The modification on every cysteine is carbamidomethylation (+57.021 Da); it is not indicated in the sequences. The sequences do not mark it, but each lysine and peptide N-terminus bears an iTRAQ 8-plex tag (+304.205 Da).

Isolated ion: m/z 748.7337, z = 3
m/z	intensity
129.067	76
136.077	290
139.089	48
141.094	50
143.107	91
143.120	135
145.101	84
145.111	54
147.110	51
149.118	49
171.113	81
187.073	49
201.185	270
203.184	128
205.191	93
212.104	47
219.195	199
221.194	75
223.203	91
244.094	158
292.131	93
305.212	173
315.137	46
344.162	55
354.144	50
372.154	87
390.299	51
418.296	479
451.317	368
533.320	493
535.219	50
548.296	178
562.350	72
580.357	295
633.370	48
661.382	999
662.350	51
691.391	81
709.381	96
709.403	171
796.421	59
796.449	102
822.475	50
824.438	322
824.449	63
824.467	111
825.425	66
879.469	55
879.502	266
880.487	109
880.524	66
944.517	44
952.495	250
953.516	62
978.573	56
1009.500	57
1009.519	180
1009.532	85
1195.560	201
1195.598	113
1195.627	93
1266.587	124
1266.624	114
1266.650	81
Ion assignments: y_1 +K = 451.32; y_2 +E = 580.36; y_3 +E = 709.40; y_4 +L = 822.48; y_5 +G = 879.50; y_6 +V = 978.57; b_1 +I = 418.30; b_2 +D = 533.32; b_3 +Q = 661.38; b_4 +Y = 824.45; b_5 +Q = 952.50; b_6 +G = 1009.53; b_8 +AD = 1195.60; b_9 +A = 1266.62; y_2-H2O = 562.35; y_3-H2O = 691.39; a_1 = 390.30; a_4 = 796.45; int. AV = 171.11; int. DQ = 244.09; imm. Y = 136.08; cleaved tag = 305.21
Leading candidate: IDQYQGADAVGLEEK, confident
Modified residues: only the fixed ones | Elemental formula: C84[13C]14H158N24[15N]2O33 | Intensity explained: 55% | Cleavages seen: 13 of 14 | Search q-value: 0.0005 | Protein match: PITH domain-containing protein (TXNL1, A0ABI7YDP3) | Measured neutral mass: 2243.179 Da | Residues whose order the peaks leave open: A7-D8

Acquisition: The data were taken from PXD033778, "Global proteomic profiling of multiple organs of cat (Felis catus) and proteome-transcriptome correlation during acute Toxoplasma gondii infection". Sample from Felis catus. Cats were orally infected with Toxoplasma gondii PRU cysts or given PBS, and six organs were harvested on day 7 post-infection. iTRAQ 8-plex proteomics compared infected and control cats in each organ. The sample: time: 7 days post-infection. The sample was digested using trypsin. Analysis was carried out on TripleTOF 5600.